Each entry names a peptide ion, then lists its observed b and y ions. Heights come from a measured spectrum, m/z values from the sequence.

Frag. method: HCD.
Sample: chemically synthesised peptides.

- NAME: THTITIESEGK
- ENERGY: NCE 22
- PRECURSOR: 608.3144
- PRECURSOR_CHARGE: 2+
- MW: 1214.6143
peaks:
#1 m/z 147.113, intensità 2 [y1]
#2 m/z 204.134, intensità 11 [y2]
#3 m/z 239.114, intensità 100 [b2]
#4 m/z 333.177, intensità 1 [y3]
#5 m/z 340.162, intensità 23 [b3]
#6 m/z 420.209, intensità 8 [y4]
#7 m/z 453.246, intensità 10 [b4]
#8 m/z 549.251, intensità 7 [y5]
#9 m/z 554.293, intensità 4 [b5]
#10 m/z 557.791, intensità 17 [y10^2+]
#11 m/z 662.336, intensità 7 [y6]
#12 m/z 667.377, intensità 2 [b6]
#13 m/z 763.383, intensità 24 [y7]
#14 m/z 796.420, intensità 5 [b7]
#15 m/z 876.467, intensità 26 [y8]
#16 m/z 883.452, intensità 1 [b8]
#17 m/z 977.515, intensità 97 [y9]
#18 m/z 1012.495, intensità 5 [b9]
#19 m/z 1069.516, intensità 2 [b10]

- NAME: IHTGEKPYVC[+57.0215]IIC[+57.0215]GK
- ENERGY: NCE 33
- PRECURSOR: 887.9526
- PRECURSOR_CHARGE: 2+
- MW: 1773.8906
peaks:
#1 m/z 147.113, intensità 36 [y1]
#2 m/z 204.134, intensità 24 [y2]
#3 m/z 251.150, intensità 100 [b2]
#4 m/z 352.198, intensità 31 [b3]
#5 m/z 364.165, intensità 88 [y3]
#6 m/z 477.249, intensità 33 [y4]
#7 m/z 538.262, intensità 23 [b5]
#8 m/z 590.333, intensità 19 [y5]
#9 m/z 593.290, intensità 16 [b10^2+]
#10 m/z 649.832, intensità 16 [b11^2+]
#11 m/z 750.364, intensità 25 [y6]
#12 m/z 762.881, intensità 16 [y13^2+]
#13 m/z 831.411, intensità 22 [y14^2+]
#14 m/z 1109.548, intensità 70 [y9]
#15 m/z 1298.656, intensità 19 [b11]
#16 m/z 1524.755, intensità 44 [y13]

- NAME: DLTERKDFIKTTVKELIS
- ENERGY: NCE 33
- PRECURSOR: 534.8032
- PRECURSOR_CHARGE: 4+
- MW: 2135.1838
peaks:
#1 m/z 106.050, intensità 91 [y1]
#2 m/z 219.134, intensità 21 [y2]
#3 m/z 229.118, intensità 51 [b2]
#4 m/z 429.719, intensità 11 [b7^2+]
#5 m/z 449.914, intensità 6 [b11^3+]
#6 m/z 503.254, intensità 7 [b8^2+]
#7 m/z 516.619, intensità 13 [b13^3+]
#8 m/z 559.317, intensità 26 [b14^3+]
#9 m/z 559.796, intensità 9 [b9^2+]
#10 m/z 589.356, intensità 12 [y5]
#11 m/z 602.332, intensità 73 [b15^3+]
#12 m/z 603.016, intensità 19 [y15^3+]
#13 m/z 623.843, intensità 42 [b10^2+]
#14 m/z 636.698, intensità 64 [y16^3+]
#15 m/z 640.026, intensità 100 [b16^3+]
#16 m/z 674.393, intensità 6 [y17^3+]
#17 m/z 677.721, intensità 14 [b17^3+]
#18 m/z 724.891, intensità 11 [b12^2+]
#19 m/z 743.405, intensità 6 [b6]
#20 m/z 774.425, intensità 27 [b13^2+]
#21 m/z 838.473, intensità 14 [b14^2+]
#22 m/z 858.432, intensità 7 [b7]
#23 m/z 902.994, intensità 15 [b15^2+]
#24 m/z 904.020, intensità 7 [y15^2+]
#25 m/z 959.536, intensità 11 [b16^2+]
#26 m/z 1118.584, intensità 7 [b9]

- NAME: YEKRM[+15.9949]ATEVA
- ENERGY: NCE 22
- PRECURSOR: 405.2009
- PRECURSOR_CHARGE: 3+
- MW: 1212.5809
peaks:
#1 m/z 189.123, intensità 4 [y2]
#2 m/z 293.113, intensità 8 [b2]
#3 m/z 448.718, intensità 7 [b7^2+]
#4 m/z 513.240, intensità 100 [b8^2+]
#5 m/z 562.774, intensità 65 [b9^2+]
#6 m/z 795.382, intensità 2 [b6]
#7 m/z 1025.472, intensità 4 [b8]

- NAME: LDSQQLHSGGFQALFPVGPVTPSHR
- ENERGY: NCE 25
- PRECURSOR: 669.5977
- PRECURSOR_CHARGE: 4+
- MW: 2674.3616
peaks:
#1 m/z 175.119, intensità 2 [y1]
#2 m/z 229.118, intensità 15 [b2]
#3 m/z 248.635, intensità 5 [y4^2+]
#4 m/z 299.159, intensità 3 [y5^2+]
#5 m/z 316.150, intensità 2 [b3]
#6 m/z 349.530, intensità 2 [y10^3+]
#7 m/z 397.219, intensità 23 [y7^2+]
#8 m/z 398.552, intensità 1 [y11^3+]
#9 m/z 399.210, intensità 1 [y3]
#10 m/z 425.730, intensità 31 [y8^2+]
#11 m/z 444.209, intensità 1 [b4]
#12 m/z 475.264, intensità 2 [y9^2+]
#13 m/z 496.263, intensità 22 [y4]
#14 m/z 523.791, intensità 100 [y10^2+]
#15 m/z 572.267, intensità 6 [b5]
#16 m/z 585.781, intensità 3 [b11^2+]
#17 m/z 597.310, intensità 51 [y5]
#18 m/z 597.325, intensità 51 [y11^2+]
#19 m/z 649.810, intensità 16 [b12^2+]
#20 m/z 653.867, intensità 7 [y12^2+]
#21 m/z 664.346, intensità 3 [y19^3+]
#22 m/z 685.328, intensità 63 [b13^2+]
#23 m/z 689.385, intensità 9 [y13^2+]
#24 m/z 696.379, intensità 4 [y6]
#25 m/z 741.870, intensità 32 [b14^2+]
#26 m/z 744.727, intensità 2 [y21^3+]
#27 m/z 753.415, intensità 3 [y14^2+]
#28 m/z 787.413, intensità 2 [y22^3+]
#29 m/z 793.432, intensità 29 [y7]
#30 m/z 815.405, intensità 20 [b15^2+]
#31 m/z 816.424, intensità 17 [y23^3+]
#32 m/z 822.410, intensità 1 [b7]
#33 m/z 850.453, intensità 33 [y8]
#34 m/z 854.766, intensità 6 [y24^3+]
#35 m/z 863.931, intensità 1 [b16^2+]
#36 m/z 913.465, intensità 2 [b17^2+]
#37 m/z 941.976, intensità 3 [b18^2+]
#38 m/z 949.521, intensità 7 [y9]
#39 m/z 1023.485, intensità 2 [b10]
#40 m/z 1046.574, intensità 26 [y10]
#41 m/z 1170.554, intensità 3 [b11]
#42 m/z 1193.643, intensità 3 [y11]
#43 m/z 1369.650, intensità 3 [b13]
#44 m/z 1482.734, intensità 3 [b14]
#45 m/z 1629.802, intensità 2 [b15]

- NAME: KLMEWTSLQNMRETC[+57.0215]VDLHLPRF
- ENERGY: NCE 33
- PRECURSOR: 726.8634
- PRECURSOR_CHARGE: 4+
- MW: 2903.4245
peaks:
#1 m/z 166.086, intensità 15 [y1]
#2 m/z 242.186, intensità 22 [b2]
#3 m/z 322.187, intensità 4 [y2]
#4 m/z 335.195, intensità 79 [y5^2+]
#5 m/z 344.678, intensità 1 [b5^2+]
#6 m/z 373.227, intensità 13 [b3]
#7 m/z 391.737, intensità 58 [y6^2+]
#8 m/z 419.240, intensità 100 [y3]
#9 m/z 449.251, intensità 8 [y7^2+]
#10 m/z 498.785, intensità 3 [y8^2+]
#11 m/z 502.269, intensità 11 [b4]
#12 m/z 532.324, intensità 89 [y4]
#13 m/z 578.800, intensità 2 [y9^2+]
#14 m/z 596.628, intensità 2 [y14^3+]
#15 m/z 616.311, intensità 2 [b10^2+]
#16 m/z 639.314, intensità 3 [y15^3+]
#17 m/z 669.383, intensità 55 [y5]
#18 m/z 677.008, intensità 2 [y16^3+]
#19 m/z 688.349, intensità 6 [b5]
#20 m/z 706.019, intensità 5 [y17^3+]
#21 m/z 739.702, intensità 11 [y18^3+]
#22 m/z 759.881, intensità 2 [b12^2+]
#23 m/z 771.896, intensità 5 [y12^2+]
#24 m/z 782.467, intensità 36 [y6]
#25 m/z 789.396, intensità 3 [b6]
#26 m/z 801.728, intensità 7 [y19^3+]
#27 m/z 829.404, intensità 3 [b20^3+]
#28 m/z 837.416, intensità 7 [y13^2+]
#29 m/z 844.742, intensità 5 [y20^3+]
#30 m/z 874.927, intensità 4 [b14^2+]
#31 m/z 876.428, intensità 8 [b7]
#32 m/z 888.422, intensità 6 [y21^3+]
#33 m/z 894.438, intensità 16 [y14^2+]
#34 m/z 897.494, intensità 17 [y7]
#35 m/z 954.942, intensità 7 [b15^2+]
#36 m/z 958.467, intensità 20 [y15^2+]
#37 m/z 989.512, intensità 3 [b8]
#38 m/z 996.562, intensità 3 [y8]
#39 m/z 1015.009, intensità 14 [y16^2+]
#40 m/z 1058.525, intensità 39 [y17^2+]
#41 m/z 1061.990, intensità 22 [b17^2+]
#42 m/z 1109.049, intensità 31 [y18^2+]
#43 m/z 1118.532, intensità 7 [b18^2+]
#44 m/z 1156.593, intensità 2 [y9]
#45 m/z 1202.089, intensità 16 [y19^2+]
#46 m/z 1257.641, intensità 5 [y10]
#47 m/z 1266.610, intensità 8 [y20^2+]

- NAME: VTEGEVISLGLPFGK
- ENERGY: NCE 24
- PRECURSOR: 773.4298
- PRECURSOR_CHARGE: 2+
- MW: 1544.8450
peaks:
#1 m/z 147.113, intensità 6 [y1]
#2 m/z 201.123, intensità 24 [b2]
#3 m/z 204.134, intensità 12 [y2]
#4 m/z 330.166, intensità 5 [b3]
#5 m/z 387.187, intensità 8 [b4]
#6 m/z 448.255, intensità 100 [y4]
#7 m/z 516.230, intensità 28 [b5]
#8 m/z 561.340, intensità 13 [y5]
#9 m/z 615.298, intensità 33 [b6]
#10 m/z 618.361, intensità 49 [y6]
#11 m/z 673.372, intensità 10 [y13^2+]
#12 m/z 723.896, intensità 11 [y14^2+]
#13 m/z 728.383, intensità 22 [b7]
#14 m/z 731.445, intensità 17 [y7]
#15 m/z 815.415, intensità 6 [b8]
#16 m/z 818.477, intensità 82 [y8]
#17 m/z 928.499, intensità 7 [b9]
#18 m/z 931.561, intensità 77 [y9]
#19 m/z 985.520, intensità 13 [b10]
#20 m/z 1030.630, intensità 40 [y10]
#21 m/z 1098.604, intensità 13 [b11]
#22 m/z 1159.672, intensità 8 [y11]
#23 m/z 1216.694, intensità 30 [y12]
#24 m/z 1345.736, intensità 22 [y13]
#25 m/z 1446.784, intensità 3 [y14]

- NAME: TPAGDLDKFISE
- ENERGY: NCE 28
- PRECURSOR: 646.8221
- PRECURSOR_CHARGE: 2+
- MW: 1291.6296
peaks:
#1 m/z 148.060, intensità 20 [y1]
#2 m/z 199.108, intensità 31 [b2]
#3 m/z 235.092, intensità 100 [y2]
#4 m/z 270.145, intensità 21 [b3]
#5 m/z 327.166, intensità 6 [b4]
#6 m/z 348.177, intensità 9 [y3]
#7 m/z 399.703, intensità 1 [b8^2+]
#8 m/z 426.229, intensità 1 [y7^2+]
#9 m/z 442.193, intensità 12 [b5]
#10 m/z 473.237, intensità 18 [b9^2+]
#11 m/z 495.245, intensità 3 [y4]
#12 m/z 529.779, intensità 23 [b10^2+]
#13 m/z 547.772, intensità 2 [y10^2+]
#14 m/z 555.277, intensità 7 [b6]
#15 m/z 573.295, intensità 18 [b11^2+]
#16 m/z 596.298, intensità 79 [y11^2+]
#17 m/z 623.340, intensità 6 [y5]
#18 m/z 670.304, intensità 8 [b7]
#19 m/z 738.367, intensità 9 [y6]
#20 m/z 798.399, intensità 11 [b8]
#21 m/z 851.451, intensità 8 [y7]
#22 m/z 945.468, intensità 25 [b9]
#23 m/z 966.478, intensità 6 [y8]
#24 m/z 1023.499, intensità 19 [y9]
#25 m/z 1058.552, intensità 39 [b10]
#26 m/z 1094.536, intensità 22 [y10]
#27 m/z 1145.584, intensità 4 [b11]
#28 m/z 1191.589, intensità 2 [y11]

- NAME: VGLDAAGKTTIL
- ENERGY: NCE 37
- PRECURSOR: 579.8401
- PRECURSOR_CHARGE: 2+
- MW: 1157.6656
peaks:
#1 m/z 132.102, intensità 83 [y1]
#2 m/z 157.097, intensità 100 [b2]
#3 m/z 245.186, intensità 52 [y2]
#4 m/z 270.181, intensità 37 [b3]
#5 m/z 385.208, intensità 67 [b4]
#6 m/z 447.281, intensità 7 [y4]
#7 m/z 456.245, intensità 16 [b5]
#8 m/z 514.293, intensità 3 [b11^2+]
#9 m/z 527.282, intensità 16 [b6]
#10 m/z 575.376, intensità 25 [y5]
#11 m/z 584.304, intensità 13 [b7]
#12 m/z 632.398, intensità 70 [y6]
#13 m/z 703.435, intensità 58 [y7]
#14 m/z 712.399, intensità 27 [b8]
#15 m/z 774.472, intensità 38 [y8]
#16 m/z 813.446, intensità 24 [b9]
#17 m/z 889.499, intensità 47 [y9]
#18 m/z 914.494, intensità 47 [b10]
#19 m/z 1002.583, intensità 5 [y10]
#20 m/z 1027.578, intensità 6 [b11]
#21 m/z 1059.604, intensità 19 [y11]

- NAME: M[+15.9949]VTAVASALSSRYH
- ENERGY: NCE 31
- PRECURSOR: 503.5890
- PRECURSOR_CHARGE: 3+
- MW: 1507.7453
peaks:
#1 m/z 156.077, intensità 22 [y1]
#2 m/z 238.124, intensità 2 [y3^2+]
#3 m/z 247.111, intensità 25 [b2]
#4 m/z 281.640, intensità 1 [y4^2+]
#5 m/z 319.140, intensità 5 [y2]
#6 m/z 325.156, intensità 9 [y5^2+]
#7 m/z 348.159, intensità 9 [b3]
#8 m/z 381.698, intensità 18 [y6^2+]
#9 m/z 417.217, intensità 8 [y7^2+]
#10 m/z 419.196, intensità 6 [b4]
#11 m/z 460.733, intensità 16 [y8^2+]
#12 m/z 475.241, intensità 5 [y3]
#13 m/z 496.251, intensità 30 [y9^2+]
#14 m/z 518.264, intensità 7 [b5]
#15 m/z 545.786, intensità 20 [y10^2+]
#16 m/z 562.273, intensità 25 [y4]
#17 m/z 581.304, intensità 12 [y11^2+]
#18 m/z 589.301, intensità 4 [b6]
#19 m/z 595.814, intensità 1 [b12^2+]
#20 m/z 631.828, intensità 24 [y12^2+]
#21 m/z 649.305, intensità 100 [y5]
#22 m/z 676.333, intensità 4 [b7]
#23 m/z 677.345, intensità 4 [b13^2+]
#24 m/z 681.362, intensità 3 [y13^2+]
#25 m/z 747.371, intensità 1 [b8]
#26 m/z 762.389, intensità 44 [y6]
#27 m/z 833.426, intensità 21 [y7]
#28 m/z 920.458, intensità 34 [y8]
#29 m/z 991.496, intensità 31 [y9]
#30 m/z 1090.564, intensità 5 [y10]
#31 m/z 1161.601, intensità 1 [y11]

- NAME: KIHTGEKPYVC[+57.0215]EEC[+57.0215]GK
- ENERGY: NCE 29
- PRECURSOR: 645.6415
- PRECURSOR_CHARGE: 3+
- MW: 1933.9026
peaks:
#1 m/z 147.113, intensità 14 [y1]
#2 m/z 204.134, intensità 23 [y2]
#3 m/z 242.186, intensità 11 [b2]
#4 m/z 364.165, intensità 30 [y3]
#5 m/z 379.245, intensità 29 [b3]
#6 m/z 391.644, intensità 5 [y6^2+]
#7 m/z 397.730, intensità 10 [b7^2+]
#8 m/z 446.256, intensità 11 [b8^2+]
#9 m/z 480.293, intensità 7 [b4]
#10 m/z 493.208, intensità 18 [y4]
#11 m/z 527.788, intensità 11 [b9^2+]
#12 m/z 571.236, intensità 50 [y9^2+]
#13 m/z 577.322, intensità 14 [b10^2+]
#14 m/z 622.250, intensità 17 [y5]
#15 m/z 635.284, intensità 13 [y10^2+]
#16 m/z 666.357, intensità 20 [b6]
#17 m/z 721.858, intensità 4 [b12^2+]
#18 m/z 728.316, intensità 25 [y12^2+]
#19 m/z 778.840, intensità 80 [y13^2+]
#20 m/z 782.281, intensità 68 [y6]
#21 m/z 786.380, intensità 10 [b13^2+]
#22 m/z 794.452, intensità 31 [b7]
#23 m/z 847.369, intensità 100 [y14^2+]
#24 m/z 881.349, intensità 46 [y7]
#25 m/z 894.906, intensità 8 [b15^2+]
#26 m/z 903.911, intensità 33 [y15^2+]
#27 m/z 1044.412, intensità 19 [y8]
#28 m/z 1141.465, intensità 59 [y9]

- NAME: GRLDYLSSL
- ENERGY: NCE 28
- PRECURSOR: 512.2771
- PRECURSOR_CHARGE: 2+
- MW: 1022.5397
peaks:
#1 m/z 132.102, intensità 49 [y1]
#2 m/z 214.130, intensità 2 [b2]
#3 m/z 219.134, intensità 87 [y2]
#4 m/z 303.156, intensità 2 [b5^2+]
#5 m/z 306.166, intensità 16 [y3]
#6 m/z 359.698, intensità 9 [b6^2+]
#7 m/z 403.214, intensità 5 [b7^2+]
#8 m/z 442.241, intensità 19 [b4]
#9 m/z 605.304, intensità 53 [b5]
#10 m/z 718.388, intensità 100 [b6]
#11 m/z 805.420, intensità 84 [b7]
#12 m/z 892.452, intensità 51 [b8]